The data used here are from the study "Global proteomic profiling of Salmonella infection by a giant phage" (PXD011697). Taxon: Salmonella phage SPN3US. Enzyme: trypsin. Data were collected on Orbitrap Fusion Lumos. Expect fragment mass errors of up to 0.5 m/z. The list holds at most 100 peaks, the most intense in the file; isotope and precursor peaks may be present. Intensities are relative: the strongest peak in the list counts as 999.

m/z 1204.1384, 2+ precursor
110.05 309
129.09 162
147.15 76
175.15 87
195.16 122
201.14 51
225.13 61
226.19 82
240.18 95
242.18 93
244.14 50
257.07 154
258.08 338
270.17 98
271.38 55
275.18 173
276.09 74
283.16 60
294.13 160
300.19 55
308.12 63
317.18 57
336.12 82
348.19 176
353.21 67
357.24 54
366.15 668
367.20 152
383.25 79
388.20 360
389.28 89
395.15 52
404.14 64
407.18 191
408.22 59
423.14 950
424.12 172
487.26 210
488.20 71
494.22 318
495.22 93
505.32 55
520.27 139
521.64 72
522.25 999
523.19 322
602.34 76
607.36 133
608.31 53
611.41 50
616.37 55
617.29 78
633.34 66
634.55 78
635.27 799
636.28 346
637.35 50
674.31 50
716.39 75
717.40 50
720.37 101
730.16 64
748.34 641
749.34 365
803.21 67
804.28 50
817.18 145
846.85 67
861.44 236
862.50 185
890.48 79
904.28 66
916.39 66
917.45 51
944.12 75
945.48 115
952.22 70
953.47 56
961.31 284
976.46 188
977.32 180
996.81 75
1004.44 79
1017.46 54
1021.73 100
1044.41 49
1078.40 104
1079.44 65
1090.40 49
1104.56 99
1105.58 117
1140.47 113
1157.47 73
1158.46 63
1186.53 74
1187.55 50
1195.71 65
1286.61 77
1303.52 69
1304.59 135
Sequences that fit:
  DIHGVLLLDKPQGMSSNDVLQK - secure, 99%
Mods: none
Error: +1.9 ppm
Intensity explained: 65%
Cleavages seen: 16 of 21
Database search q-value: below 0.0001
Precursor neutral mass: 2406.262 Da
Interpreted peaks: 110.05 imm. H, 129.09 y1-H2O+, 147.15 y1+, 201.14 a2+, 257.07 y2-H2O+, 258.08 y2-NH3+, 275.18 y2+, 348.19 b3-H2O+, 366.15 b3+, 367.20 b3+ M+1, 388.20 y3+, 389.28 y3+ M+1, 395.15 a4+, 423.14 b4+, 424.12 b4+ M+1, 487.26 y4+, 488.20 y4+ M+1, 494.22 a5+, 522.25 b5+, 523.19 b5+ M+1, 602.34 y5+, 607.36 a6+, 617.29 b6-H2O+, 635.27 b6+, 636.28 b6+ M+1, 716.39 y6+, 720.37 a7+, 748.34 b7+, 749.34 b7+ M+1, 861.44 b8+, 890.48 y8+, 976.46 b9+, 1004.44 y9-NH3+, 1021.73 y19++, 1078.40 y10+, 1079.44 y10+ M+1, 1104.56 b10+, 1286.61 y12-NH3+, 1303.52 y12+